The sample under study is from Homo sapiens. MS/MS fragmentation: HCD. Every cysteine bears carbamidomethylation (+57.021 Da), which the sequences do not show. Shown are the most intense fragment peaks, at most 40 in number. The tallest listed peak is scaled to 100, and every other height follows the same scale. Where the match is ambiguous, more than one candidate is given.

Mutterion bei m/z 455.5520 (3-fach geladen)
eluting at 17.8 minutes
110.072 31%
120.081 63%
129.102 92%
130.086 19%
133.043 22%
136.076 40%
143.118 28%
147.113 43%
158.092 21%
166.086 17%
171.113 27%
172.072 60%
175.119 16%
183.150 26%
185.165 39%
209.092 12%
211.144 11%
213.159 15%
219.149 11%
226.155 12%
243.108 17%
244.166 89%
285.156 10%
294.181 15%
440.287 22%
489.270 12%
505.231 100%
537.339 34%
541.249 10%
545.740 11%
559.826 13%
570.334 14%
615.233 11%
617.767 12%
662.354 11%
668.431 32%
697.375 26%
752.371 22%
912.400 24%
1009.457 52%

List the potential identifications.
LGNAPCGHYTFK, 0.99

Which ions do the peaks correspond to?
y1 147.113
y2 294.181
y6 752.371
y7 912.400
y8 1009.457
y8++ 505.231
b2 171.113
b3 285.156
y1-H2O 129.102
y1-NH3 130.086
y11-NH3++ 617.767
a2 143.118
int. GN 172.072
int. GNA 243.108
int. PCGHY 615.233
immonium H 110.072
immonium F 120.081
immonium C(cam) 133.043
immonium Y 136.076

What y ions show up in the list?
y1, y2, y6, y7 and y8.